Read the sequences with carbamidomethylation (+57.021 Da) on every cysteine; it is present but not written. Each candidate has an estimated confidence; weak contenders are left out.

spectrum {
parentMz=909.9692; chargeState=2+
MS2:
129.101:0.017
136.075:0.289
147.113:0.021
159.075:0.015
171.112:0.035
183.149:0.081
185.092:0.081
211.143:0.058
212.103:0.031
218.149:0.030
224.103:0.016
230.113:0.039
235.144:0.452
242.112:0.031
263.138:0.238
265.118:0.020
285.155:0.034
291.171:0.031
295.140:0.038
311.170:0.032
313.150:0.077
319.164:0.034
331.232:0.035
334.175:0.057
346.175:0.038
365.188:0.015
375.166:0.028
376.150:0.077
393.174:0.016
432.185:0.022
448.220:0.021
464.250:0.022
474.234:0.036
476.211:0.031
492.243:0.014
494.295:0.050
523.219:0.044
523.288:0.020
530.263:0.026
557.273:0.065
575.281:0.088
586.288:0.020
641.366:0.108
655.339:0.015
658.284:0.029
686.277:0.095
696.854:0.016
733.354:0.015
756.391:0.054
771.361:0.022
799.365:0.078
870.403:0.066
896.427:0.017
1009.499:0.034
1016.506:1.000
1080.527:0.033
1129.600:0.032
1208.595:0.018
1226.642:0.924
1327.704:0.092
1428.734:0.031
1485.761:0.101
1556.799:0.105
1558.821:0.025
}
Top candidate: YVAGTTPIPYDFYLAK (99%)
Modifications: none
Monoisotopic mass: 1817.9240 Da
Explained intensity: 82%
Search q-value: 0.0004
Observed mass: 1817.924 Da
Residues whose order the peaks leave open: Y1-V2, P9-Y10
What each peak is: 129.101 y1-H2O, 136.075 Y immonium, 147.113 y1, 159.075 GT internal, 171.112 VA internal, 183.149 PI-CO internal, 211.143 PI internal, 212.103 AGT-H2O internal, 218.149 y2, 230.113 AGT internal, 235.144 a2, 263.138 b2, 331.232 y3, 334.175 b3, 376.150 PYD internal, 464.250 a5, 474.234 b5-H2O, 492.243 b5, 494.295 y4, 523.219 PYDF internal, 575.281 b6-H2O, 586.288 PIPYD internal, 641.366 y5, 655.339 y11-H2O^2+, 686.277 PYDFY internal, 733.354 PIPYDF internal, 756.391 y6, 799.365 PYDFYL internal, 1016.506 y8, 1129.600 y9, 1226.642 y10, 1327.704 y11, 1428.734 y12, 1485.761 y13, 1556.799 y14

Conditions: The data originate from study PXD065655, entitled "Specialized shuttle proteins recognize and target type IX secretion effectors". Species of origin: Flavobacterium johnsoniae. Experimental condition: strain: CJ1827 (streptomycin-resistant derivative of ATCC 17061); material: cell lysate; medium: Casitone Yeast Extract (CYE); extract: anti-GFP co-immunoprecipitation after DSSO cross-linking. Proteolytic enzyme: trypsin. What were the spectra measured on? Q Exactive Plus. Fragments with a clear isotope pattern were recalculated as singly charged ions.